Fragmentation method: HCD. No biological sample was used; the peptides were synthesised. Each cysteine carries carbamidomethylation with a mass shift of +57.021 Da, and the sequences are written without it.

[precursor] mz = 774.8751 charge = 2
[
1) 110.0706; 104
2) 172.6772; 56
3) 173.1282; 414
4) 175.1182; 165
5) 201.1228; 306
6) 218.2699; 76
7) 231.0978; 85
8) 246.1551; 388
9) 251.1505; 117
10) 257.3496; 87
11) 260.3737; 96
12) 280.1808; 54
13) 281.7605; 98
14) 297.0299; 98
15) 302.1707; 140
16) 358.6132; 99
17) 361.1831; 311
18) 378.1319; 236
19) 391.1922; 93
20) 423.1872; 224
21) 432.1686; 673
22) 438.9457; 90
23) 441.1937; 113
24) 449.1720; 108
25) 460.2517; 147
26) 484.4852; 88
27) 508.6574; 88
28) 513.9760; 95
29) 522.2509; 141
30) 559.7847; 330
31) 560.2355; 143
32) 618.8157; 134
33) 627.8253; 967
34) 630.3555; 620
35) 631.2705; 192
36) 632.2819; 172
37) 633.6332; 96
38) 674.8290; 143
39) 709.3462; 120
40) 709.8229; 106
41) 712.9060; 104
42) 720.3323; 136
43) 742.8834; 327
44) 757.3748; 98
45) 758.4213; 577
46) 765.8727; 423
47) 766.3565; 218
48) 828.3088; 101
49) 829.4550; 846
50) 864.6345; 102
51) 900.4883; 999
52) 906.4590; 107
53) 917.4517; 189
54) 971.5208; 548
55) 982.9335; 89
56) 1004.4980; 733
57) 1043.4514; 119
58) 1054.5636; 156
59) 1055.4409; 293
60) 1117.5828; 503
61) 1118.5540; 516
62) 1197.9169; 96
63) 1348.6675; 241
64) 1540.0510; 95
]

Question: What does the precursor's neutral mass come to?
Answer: Taking the proton mass 1.00728 off the m/z and then multiplying by 2 gives 1547.736 Da.

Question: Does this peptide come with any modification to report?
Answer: Negative.

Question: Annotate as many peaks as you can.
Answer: 175.1182 y1+, 391.1922 y3+, 1004.4980 y9+, 1117.5828 y10+, 627.8253 y11++, 432.1686 b3+, 632.2819 b5+, 618.8157 y11-H2O++, 765.8727 precursor-H2O++, 766.3565 precursor-NH3++, 110.0706 immonium H

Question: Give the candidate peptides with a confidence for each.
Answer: MYHLSGNEIISER, probability 0.99

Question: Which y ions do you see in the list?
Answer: y1, y3, y9, y10 and y11.

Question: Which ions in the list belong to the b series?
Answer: b3 and b5.

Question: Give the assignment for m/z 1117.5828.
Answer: mz=1117.5828; ion=y10+; description=the last 10 residues (LSGNEIISER), charge 1+